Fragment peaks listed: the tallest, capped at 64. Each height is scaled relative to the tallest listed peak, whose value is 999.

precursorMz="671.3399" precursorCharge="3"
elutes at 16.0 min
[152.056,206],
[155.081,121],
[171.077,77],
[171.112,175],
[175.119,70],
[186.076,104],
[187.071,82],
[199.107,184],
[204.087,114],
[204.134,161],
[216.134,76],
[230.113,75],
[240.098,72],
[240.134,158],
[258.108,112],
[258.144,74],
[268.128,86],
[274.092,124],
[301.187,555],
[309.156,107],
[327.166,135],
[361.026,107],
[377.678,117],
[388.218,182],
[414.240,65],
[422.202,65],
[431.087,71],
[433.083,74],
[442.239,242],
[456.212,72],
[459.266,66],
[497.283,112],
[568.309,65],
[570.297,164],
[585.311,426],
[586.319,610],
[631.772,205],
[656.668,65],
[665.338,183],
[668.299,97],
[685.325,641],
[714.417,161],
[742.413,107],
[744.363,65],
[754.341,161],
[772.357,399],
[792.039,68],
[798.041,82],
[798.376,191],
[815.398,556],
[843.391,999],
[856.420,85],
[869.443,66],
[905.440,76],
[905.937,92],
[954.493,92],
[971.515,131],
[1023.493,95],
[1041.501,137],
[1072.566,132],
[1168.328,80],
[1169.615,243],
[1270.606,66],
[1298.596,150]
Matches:
  RVGEQDSAPTQEKPTSPGK (99%)
Modifications: none
Molecular formula: C83H138N26O32
Precursor mass error: +0.4 ppm
Intensity explained: 78%
Measured neutral mass: 2010.998 Da
Order not shown by the fragments: R1-E4, Q11-E12, P14-T15, G18-K19
Annotated peaks: 204.134 y2+, 301.187 y3+, 388.218 y4+, 586.319 y6+, 714.417 y7+, 971.515 y9+, 1072.566 y10+, 1169.615 y11+, 585.311 y11++, 442.239 b4+, 570.297 b5+, 685.325 b6+, 772.357 b7+, 843.391 b8+, 422.202 b8++, 1041.501 b10+, 1298.596 b12+, 856.420 b16++, 568.309 y6-H2O+, 954.493 y9-NH3+, 668.299 b6-NH3+, 754.341 b7-H2O+, 377.678 b7-H2O++, 1023.493 b10-H2O+, 744.363 a7+, 815.398 a8+, 1270.606 a12+, 665.338 prec-H2O+++, 155.081 internal PG, 171.112 internal PT-CO, 187.071 internal GE, 199.107 internal PT, 230.113 internal TQ, 240.098 internal EQ-H2O, 240.134 internal EK-H2O, 258.108 internal EQ, 258.144 internal EK, 309.156 internal PTQ-H2O, 327.166 internal PTQ, 456.212 internal PTQE

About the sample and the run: The protease used was trypsin. Precursors were fragmented using HCD.